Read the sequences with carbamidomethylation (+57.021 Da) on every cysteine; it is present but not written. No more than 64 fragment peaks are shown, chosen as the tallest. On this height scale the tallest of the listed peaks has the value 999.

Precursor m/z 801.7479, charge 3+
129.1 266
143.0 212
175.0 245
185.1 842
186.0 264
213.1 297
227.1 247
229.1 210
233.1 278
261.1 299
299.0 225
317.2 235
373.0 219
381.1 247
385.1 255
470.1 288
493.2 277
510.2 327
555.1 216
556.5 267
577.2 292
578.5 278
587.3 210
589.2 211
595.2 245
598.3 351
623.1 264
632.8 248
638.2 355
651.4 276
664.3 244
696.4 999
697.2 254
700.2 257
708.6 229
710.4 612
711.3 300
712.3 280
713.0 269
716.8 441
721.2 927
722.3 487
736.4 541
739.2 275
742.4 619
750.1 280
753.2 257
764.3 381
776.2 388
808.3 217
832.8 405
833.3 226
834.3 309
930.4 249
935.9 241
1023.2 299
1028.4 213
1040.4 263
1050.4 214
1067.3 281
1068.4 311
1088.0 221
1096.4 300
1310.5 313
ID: IVGLNNQLLQDKWQDGAEAYK
Conf.: near certain, 99%
Elemental formula: C107H167N29O34
Share of listed intensity explained: 28%
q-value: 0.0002
Source protein: Putative flavin-binding monooxygenase (Tery_3824, Q10Y06)
Organism: Trichodesmium erythraeum
Neutral mass: 2402.222 Da
Order not shown by the fragments: G3-Q7, L9-Q10, K12-Q14, G16-A17, A19-K21
Fragment annotation: 185.1 (a2); 832.8 (y14++); 776.2 (y13++); 764.3 (y20+++); 638.2 (y6); 598.3 (y10++); 510.2 (y4); 1310.5 (y11); 1096.4 (y19++); 213.1 (b2); 1067.3 (y9 or y18++); 493.2 (y4-NH3); 129.1 (y1-H2O); 753.2 (y7); 381.1 (y3); 1050.4 (y9-NH3); 589.2 (y10-H2O++)

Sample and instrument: Biological source: Trichodesmium erythraeum IMS101. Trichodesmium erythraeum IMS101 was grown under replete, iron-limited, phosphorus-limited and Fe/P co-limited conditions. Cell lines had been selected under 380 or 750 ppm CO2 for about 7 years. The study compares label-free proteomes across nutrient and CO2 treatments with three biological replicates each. Recorded for this sample: strain: IMS101. Digestion protease: trypsin. Mass spectrometer: Orbitrap Fusion. Fragments were measured at unit resolution, so match them within 0.5 m/z.